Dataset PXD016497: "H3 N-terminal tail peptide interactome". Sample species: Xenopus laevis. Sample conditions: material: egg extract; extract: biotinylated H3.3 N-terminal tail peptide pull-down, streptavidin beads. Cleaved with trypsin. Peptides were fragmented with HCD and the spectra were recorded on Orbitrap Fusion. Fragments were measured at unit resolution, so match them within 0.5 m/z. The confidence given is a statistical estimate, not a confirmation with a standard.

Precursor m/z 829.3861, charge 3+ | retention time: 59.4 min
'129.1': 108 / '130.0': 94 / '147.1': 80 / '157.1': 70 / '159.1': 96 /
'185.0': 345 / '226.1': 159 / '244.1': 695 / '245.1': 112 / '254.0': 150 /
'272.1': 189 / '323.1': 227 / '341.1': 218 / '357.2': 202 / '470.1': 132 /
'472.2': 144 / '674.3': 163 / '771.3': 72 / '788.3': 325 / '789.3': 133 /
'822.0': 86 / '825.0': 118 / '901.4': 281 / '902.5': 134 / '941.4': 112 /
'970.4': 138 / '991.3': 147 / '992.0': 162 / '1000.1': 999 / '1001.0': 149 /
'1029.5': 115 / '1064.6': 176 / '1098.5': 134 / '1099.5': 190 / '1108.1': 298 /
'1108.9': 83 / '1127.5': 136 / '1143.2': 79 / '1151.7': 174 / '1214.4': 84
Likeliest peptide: [+42.0106]-AASSEPAREWSNEQLNSDDLPK (99%)
Mods: acetylation on the N-terminus; Backbone bonds with an ion: 15 of 21; Taxon: Xenopus laevis; Neutral mass: 2485.136 Da; Order not fixed by the main ion series: A1-A2, P6-E9, N12-E13, S17-D18
Fragment assignments: y1-H2O 129.1 | y1 147.1 | a2 157.1 | W immonium 159.1 | b2 185.0 | y2-H2O 226.1 | y2 244.1 | b3-H2O 254.0 | b3 272.1 | b4-H2O 341.1 | y3 357.2 | b5-H2O 470.1 | y4 472.2 | y6 674.3 | y7-NH3 771.3 | y7 788.3 | y7 M+1 789.3 | y8 901.4 | y8 M+1 902.5 | b9 941.4 | y17++ 1000.1 | y9 1029.5 | y18++ 1064.6 | y19++ 1108.1 | b10 1127.5 | y20-NH3++ 1143.2 | y20++ 1151.7 | b11 1214.4